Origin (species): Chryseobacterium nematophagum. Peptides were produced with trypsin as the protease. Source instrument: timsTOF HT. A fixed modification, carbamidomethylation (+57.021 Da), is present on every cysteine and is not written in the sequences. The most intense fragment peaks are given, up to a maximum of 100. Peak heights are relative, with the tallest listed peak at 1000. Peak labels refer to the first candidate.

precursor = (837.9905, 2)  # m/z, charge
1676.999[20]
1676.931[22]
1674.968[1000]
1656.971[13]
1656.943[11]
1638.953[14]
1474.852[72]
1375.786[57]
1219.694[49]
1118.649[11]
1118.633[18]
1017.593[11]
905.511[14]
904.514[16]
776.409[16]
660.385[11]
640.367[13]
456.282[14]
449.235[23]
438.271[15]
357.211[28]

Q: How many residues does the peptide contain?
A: A total of 17 residues.

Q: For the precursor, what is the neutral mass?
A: The expression (m/z − 1.00728) × 2 evaluates to 1673.966 Da.

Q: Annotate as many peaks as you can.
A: {"1674.968": "precursor", "1474.852": "y15", "1375.786": "y14", "1219.694": "y12", "357.211": "b4", "449.235": "y5", "904.514": "y9", "776.409": "y8", "438.271": "b5-18", "456.282": "b5", "905.511": "y9 M+1", "640.367": "b7-18", "1017.593": "y10", "1118.649": "y11"}

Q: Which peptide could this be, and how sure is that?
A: SIVGVTTLKDIVSSAGK (prob. 0.99)

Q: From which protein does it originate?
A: RHS repeat-associated core domain-containing protein (D1631_03105, A0A3M7TC25), residues 400 to 416 (not unique: other genes encoding it, 1).

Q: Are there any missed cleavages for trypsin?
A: Yes, 1; the enzyme did not cut after K9.

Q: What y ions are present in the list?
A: y5, y8, y9, y10, y11, y12, y14 and y15.

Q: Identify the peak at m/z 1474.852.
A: Ion y15 is the peak at m/z 1474.852: the last 15 residues (VGVTTLKDIVSSAGK), charge 1+.